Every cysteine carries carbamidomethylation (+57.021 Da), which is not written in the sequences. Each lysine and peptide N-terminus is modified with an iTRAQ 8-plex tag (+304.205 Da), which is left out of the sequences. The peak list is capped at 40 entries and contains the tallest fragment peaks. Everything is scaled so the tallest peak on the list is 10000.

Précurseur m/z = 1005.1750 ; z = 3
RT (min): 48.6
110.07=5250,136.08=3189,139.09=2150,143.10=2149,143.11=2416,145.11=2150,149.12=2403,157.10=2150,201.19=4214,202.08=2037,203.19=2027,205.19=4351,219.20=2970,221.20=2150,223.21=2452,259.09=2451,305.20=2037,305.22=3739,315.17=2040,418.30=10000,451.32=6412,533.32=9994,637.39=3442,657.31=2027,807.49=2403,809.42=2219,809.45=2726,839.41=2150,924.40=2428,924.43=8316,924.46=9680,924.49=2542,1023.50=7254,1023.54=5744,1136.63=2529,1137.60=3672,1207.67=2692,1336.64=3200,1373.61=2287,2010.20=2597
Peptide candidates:
  IDFEDVIAEPEGTHSFDGIWK | secure, 99%
Mods: only the fixed ones
Monoisotopic mass: 3012.5330 Da
Intensity explained: 39%
Bond coverage: 11 of 20
From protein: Caveolin-1 (CAV1, A0M8S7)
Precursor neutral mass: 3012.503 Da
Stretches of unproven order: F3-E4, P10-D17, G18-I19
What each peak is:
110.07=5250 unknown,136.08=3189 unknown,139.09=2150 unknown,143.10=2149 unknown,143.11=2416 unknown,145.11=2150 unknown,149.12=2403 unknown,157.10=2150 unknown,201.19=4214 unknown,202.08=2037 unknown,203.19=2027 unknown,205.19=4351 unknown,219.20=2970 unknown,221.20=2150 unknown,223.21=2452 unknown,259.09=2451 unknown,305.20=2037 unknown,305.22=3739 unknown,315.17=2040 unknown,418.30=10000 b1+,451.32=6412 y1+,533.32=9994 b2+,637.39=3442 y2+,657.31=2027 unknown,807.49=2403 y4+,809.42=2219 unknown,809.45=2726 b4+,839.41=2150 y12++,924.40=2428 unknown,924.43=8316 unknown,924.46=9680 b5+,924.49=2542 unknown,1023.50=7254 unknown,1023.54=5744 b6+,1136.63=2529 b7+,1137.60=3672 unknown,1207.67=2692 b8+,1336.64=3200 unknown,1373.61=2287 unknown,2010.20=2597 unknown

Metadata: Origin (species): Felis catus. The enzyme used for digestion was trypsin. The measurements were made on TripleTOF 5600.